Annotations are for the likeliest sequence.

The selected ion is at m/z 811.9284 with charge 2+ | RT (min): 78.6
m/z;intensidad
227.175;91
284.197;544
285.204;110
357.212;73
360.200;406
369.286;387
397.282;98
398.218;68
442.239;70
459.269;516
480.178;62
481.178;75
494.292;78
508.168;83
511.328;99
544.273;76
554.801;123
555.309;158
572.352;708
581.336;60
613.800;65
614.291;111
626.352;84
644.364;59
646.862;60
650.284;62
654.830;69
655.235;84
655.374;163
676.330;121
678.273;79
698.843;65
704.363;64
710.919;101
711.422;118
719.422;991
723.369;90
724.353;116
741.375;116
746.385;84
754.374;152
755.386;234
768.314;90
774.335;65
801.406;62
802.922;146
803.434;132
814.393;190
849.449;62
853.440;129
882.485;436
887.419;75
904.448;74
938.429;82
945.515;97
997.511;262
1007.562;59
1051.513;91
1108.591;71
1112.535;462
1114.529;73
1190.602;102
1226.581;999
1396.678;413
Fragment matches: 227.175: b2 | 284.197: b3 | 360.200: y3 | 369.286: a4 | 397.282: b4 | 442.239: y4-NH3 | 459.269: y4 | 494.292: b5-NH3 | 508.168: int NDDY | 511.328: b5 | 572.352: y5 | 613.800: y10^2 | 626.352: b6 | 698.843: y12^2 | 719.422: y6 | 723.369: b7-H2O | 724.353: b7-NH3 | 741.375: b7 | 746.385: y13-H2O^2 | 755.386: y13^2 | 802.922: prec-H2O^2 | 882.485: y7 | 887.419: b8-NH3 | 904.448: b8 | 997.511: y8 | 1051.513: b9 | 1112.535: y9 | 1226.581: y10 | 1396.678: y12
Interpretation: ILGINDDYFIVQGR (confidence 99%)
Mods: none; Formula: C74H115N19O22; Calculated monoisotopic mass: 1621.8464 Da; Precursor error: -2.6 ppm; Cleavages seen: 11 of 13; Precursor neutral mass: 1621.842 Da

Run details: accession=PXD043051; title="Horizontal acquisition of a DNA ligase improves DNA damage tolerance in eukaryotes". Sample origin: Adineta vaga. Recorded for this sample: material: whole animal soluble protein extract. Protease for the digest: trypsin. Source instrument: timsTOF Pro.